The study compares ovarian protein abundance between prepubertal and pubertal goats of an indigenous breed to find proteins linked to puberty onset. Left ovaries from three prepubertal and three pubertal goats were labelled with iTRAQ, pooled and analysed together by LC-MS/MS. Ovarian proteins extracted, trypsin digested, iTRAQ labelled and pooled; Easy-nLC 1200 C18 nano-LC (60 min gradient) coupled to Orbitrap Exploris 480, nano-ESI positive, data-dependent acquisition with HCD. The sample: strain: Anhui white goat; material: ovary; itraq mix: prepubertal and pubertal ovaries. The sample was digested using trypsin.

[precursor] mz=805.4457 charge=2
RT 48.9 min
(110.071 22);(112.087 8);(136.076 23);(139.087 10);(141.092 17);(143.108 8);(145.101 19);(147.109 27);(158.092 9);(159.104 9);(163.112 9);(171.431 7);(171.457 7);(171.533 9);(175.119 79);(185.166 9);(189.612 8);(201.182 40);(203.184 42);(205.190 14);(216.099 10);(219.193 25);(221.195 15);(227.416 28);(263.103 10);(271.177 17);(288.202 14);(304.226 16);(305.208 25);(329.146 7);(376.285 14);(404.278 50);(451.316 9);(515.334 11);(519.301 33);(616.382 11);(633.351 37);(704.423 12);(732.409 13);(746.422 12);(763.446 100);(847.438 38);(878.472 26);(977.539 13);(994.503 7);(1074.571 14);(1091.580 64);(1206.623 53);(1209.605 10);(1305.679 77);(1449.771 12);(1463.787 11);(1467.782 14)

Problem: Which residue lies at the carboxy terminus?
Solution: Arginine, written R.

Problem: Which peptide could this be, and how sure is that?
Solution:
#1 (itraq8)-VN(deam)NVDFTNIIR - almost certain

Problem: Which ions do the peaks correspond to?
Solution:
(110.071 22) ?;(112.087 8) imm. R-NH3;(136.076 23) ?;(139.087 10) ?;(141.092 17) ?;(143.108 8) ?;(145.101 19) ?;(147.109 27) ?;(158.092 9) y1-NH3;(159.104 9) ?;(163.112 9) ?;(171.431 7) ?;(171.457 7) ?;(171.533 9) ?;(175.119 79) y1;(185.166 9) ?;(189.612 8) ?;(201.182 40) ?;(203.184 42) ?;(205.190 14) ?;(216.099 10) internal TN;(219.193 25) ?;(221.195 15) ?;(227.416 28) ?;(263.103 10) internal DF;(271.177 17) y2-NH3;(288.202 14) y2;(304.226 16) ?;(305.208 25) ?;(329.146 7) internal N(deam)NV;(376.285 14) a1;(404.278 50) b1;(451.316 9) ?;(515.334 11) y4;(519.301 33) b2;(616.382 11) y5;(633.351 37) b3;(704.423 12) a4;(732.409 13) b4;(746.422 12) y6-NH3;(763.446 100) y6;(847.438 38) b5;(878.472 26) y7;(977.539 13) y8;(994.503 7) b6;(1074.571 14) y9-NH3;(1091.580 64) y9;(1206.623 53) y10;(1209.605 10) b8;(1305.679 77) b9-NH3;(1449.771 12) ?;(1463.787 11) ?;(1467.782 14) ?

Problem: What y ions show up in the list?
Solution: y1, y2, y4, y5, y6, y7, y8, y9 and y10.